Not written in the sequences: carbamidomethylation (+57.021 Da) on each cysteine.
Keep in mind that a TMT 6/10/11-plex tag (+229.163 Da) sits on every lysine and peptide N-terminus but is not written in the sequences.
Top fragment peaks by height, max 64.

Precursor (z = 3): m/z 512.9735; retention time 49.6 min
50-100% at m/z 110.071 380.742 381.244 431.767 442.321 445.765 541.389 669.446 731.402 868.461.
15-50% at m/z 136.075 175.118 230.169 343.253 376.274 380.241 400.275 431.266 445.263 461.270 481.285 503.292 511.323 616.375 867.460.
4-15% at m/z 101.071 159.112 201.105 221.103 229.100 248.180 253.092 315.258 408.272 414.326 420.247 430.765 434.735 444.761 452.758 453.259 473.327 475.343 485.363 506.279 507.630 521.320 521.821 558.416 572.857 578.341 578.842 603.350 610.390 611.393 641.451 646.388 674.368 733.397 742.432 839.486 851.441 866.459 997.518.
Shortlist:
#1 LVVQHDINTLR (confidence 0.99)
PTMs: only the fixed ones
Molecular formula: C65[13C]4H118N19[15N]O19
Error: +0.0 ppm
Matched intensity: 47%
Backbone bonds with an ion: 8 of 10
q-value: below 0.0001
Protein's organism: Felis catus
Order taken from the database: N8-L10
Explained peaks:
ion	m/z
immonium H	110.071
b2	442.321
y6	731.402
y7	868.461
b3	541.389
b4	669.446
y5	616.375
whole tag	230.169
b6(2+)	461.270
b1	343.253
y4	503.292
y1	175.118
immonium Q	101.071
y7(2+)	434.735
int HD	253.092
a2	414.326
a1	315.258
a4	641.451
b6-NH3(2+) M+1	453.259
b6-NH3(2+)	452.758
y7-NH3	851.441

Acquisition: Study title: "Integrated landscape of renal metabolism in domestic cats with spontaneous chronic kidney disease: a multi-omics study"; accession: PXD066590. The biological source of the sample is Felis catus. Recorded for this sample: material: kidney cortex. The digesting enzyme was trypsin. Mass spectrometer: Orbitrap Fusion Lumos.